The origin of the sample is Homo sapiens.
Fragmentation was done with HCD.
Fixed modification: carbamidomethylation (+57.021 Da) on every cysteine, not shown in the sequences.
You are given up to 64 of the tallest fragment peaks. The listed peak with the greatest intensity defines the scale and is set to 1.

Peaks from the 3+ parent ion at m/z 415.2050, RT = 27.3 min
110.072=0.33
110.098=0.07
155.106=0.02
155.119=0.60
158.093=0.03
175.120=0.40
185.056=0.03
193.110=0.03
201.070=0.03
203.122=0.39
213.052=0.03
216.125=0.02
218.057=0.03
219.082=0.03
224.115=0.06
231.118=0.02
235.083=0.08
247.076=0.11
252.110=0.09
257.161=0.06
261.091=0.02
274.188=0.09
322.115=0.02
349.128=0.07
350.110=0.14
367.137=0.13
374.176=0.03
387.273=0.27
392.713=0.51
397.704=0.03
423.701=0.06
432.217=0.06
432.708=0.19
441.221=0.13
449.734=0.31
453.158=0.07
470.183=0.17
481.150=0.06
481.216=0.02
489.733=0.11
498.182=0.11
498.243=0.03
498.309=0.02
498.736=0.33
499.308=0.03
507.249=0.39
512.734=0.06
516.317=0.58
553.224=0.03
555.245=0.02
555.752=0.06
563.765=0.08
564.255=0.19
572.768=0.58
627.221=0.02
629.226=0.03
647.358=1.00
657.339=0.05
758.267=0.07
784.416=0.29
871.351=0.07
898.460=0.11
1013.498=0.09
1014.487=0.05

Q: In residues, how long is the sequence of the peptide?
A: 10 amino acid residues.

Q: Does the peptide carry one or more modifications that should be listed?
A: No reportable modification.

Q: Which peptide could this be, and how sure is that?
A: VMDNHMELVR
Posterior probability: 99%

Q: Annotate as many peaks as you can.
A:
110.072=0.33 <H immonium>
110.098=0.07 <unknown>
155.106=0.02 <unknown>
155.119=0.60 <unknown>
158.093=0.03 <y1-NH3>
175.120=0.40 <y1>
185.056=0.03 <unknown>
193.110=0.03 <unknown>
201.070=0.03 <unknown>
203.122=0.39 <a2>
213.052=0.03 <unknown>
216.125=0.02 <unknown>
218.057=0.03 <unknown>
219.082=0.03 <MD-CO internal>
224.115=0.06 <NH-CO internal>
231.118=0.02 <b2>
235.083=0.08 <unknown>
247.076=0.11 <MD internal>
252.110=0.09 <NH internal>
257.161=0.06 <y2-NH3>
261.091=0.02 <ME internal>
274.188=0.09 <y2>
322.115=0.02 <unknown>
349.128=0.07 <unknown>
350.110=0.14 <unknown>
367.137=0.13 <DNH internal>
374.176=0.03 <MEL internal>
387.273=0.27 <y3>
392.713=0.51 <y6²⁺>
397.704=0.03 <unknown>
423.701=0.06 <unknown>
432.217=0.06 <unknown>
432.708=0.19 <unknown>
441.221=0.13 <y7-NH3²⁺>
449.734=0.31 <y7²⁺>
453.158=0.07 <unknown>
470.183=0.17 <unknown>
481.150=0.06 <unknown>
481.216=0.02 <unknown>
489.733=0.11 <unknown>
498.182=0.11 <MDNH internal>
498.243=0.03 <y8-H2O²⁺>
498.309=0.02 <y4-H2O>
498.736=0.33 <y8-NH3²⁺>
499.308=0.03 <unknown>
507.249=0.39 <y8²⁺>
512.734=0.06 <unknown>
516.317=0.58 <y4>
553.224=0.03 <unknown>
555.245=0.02 <unknown>
555.752=0.06 <unknown>
563.765=0.08 <y9-H2O²⁺>
564.255=0.19 <y9-NH3²⁺>
572.768=0.58 <y9²⁺>
627.221=0.02 <unknown>
629.226=0.03 <unknown>
647.358=1.00 <y5>
657.339=0.05 <unknown>
758.267=0.07 <unknown>
784.416=0.29 <y6>
871.351=0.07 <unknown>
898.460=0.11 <y7>
1013.498=0.09 <y8>
1014.487=0.05 <unknown>

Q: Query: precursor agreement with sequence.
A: From the calculated m/z, 415.2022, an error of +6.6 ppm follows.